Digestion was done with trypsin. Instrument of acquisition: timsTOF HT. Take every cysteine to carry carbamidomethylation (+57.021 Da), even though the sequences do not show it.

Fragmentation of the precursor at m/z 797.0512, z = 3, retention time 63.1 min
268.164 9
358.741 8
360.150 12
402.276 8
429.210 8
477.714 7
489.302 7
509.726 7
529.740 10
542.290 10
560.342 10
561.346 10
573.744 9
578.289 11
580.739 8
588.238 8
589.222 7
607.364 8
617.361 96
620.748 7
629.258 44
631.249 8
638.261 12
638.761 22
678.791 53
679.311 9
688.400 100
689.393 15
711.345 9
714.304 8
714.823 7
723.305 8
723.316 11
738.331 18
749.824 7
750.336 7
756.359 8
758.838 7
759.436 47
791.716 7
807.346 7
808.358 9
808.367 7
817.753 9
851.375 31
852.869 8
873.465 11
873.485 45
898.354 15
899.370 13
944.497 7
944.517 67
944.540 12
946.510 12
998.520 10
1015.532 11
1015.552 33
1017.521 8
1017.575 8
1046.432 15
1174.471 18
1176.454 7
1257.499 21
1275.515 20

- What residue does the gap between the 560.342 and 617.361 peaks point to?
  A gap of 57.019 fits glycine (G), residue mass 57.021.

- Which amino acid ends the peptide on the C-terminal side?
  K, that is, lysine.

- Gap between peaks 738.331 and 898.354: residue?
  The spacing of 160.023 matches cysteine (C) with carbamidomethylation, whose residue mass is 160.031.

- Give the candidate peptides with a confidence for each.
  VPAFYCCFETVAANAAGASAALK
Certainty: 99%

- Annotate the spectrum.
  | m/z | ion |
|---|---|
| 402.276 | y4+ |
| 489.302 | y5+ |
| 560.342 | y6+ |
| 617.361 | y7+ |
| 688.400 | y8+ |
| 759.436 | y9+ |
| 873.485 | y10+ |
| 944.517 | y11+ |
| 1015.552 | y12+ |
| 268.164 | b3+ |
| 578.289 | b5+ |
| 738.331 | b6+ |
| 898.354 | b7+ |
| 1174.471 | b9+ |
| 1275.515 | b10+ |
| 998.520 | y12-NH3+ |
| 1257.499 | b10-H2O+ |

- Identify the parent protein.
  Pyruvate synthase subunit PorB (NEF87_002288, A0ABY6HR71), residues 64 to 86.

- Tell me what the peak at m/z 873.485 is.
  m/z 873.485 is identified as y10+, representing the last 10 residues (NAAGASAALK), charge 1+.

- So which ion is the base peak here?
  The signal at m/z 688.400 is annotated y8+: the last 8 residues (AGASAALK), charge 1+.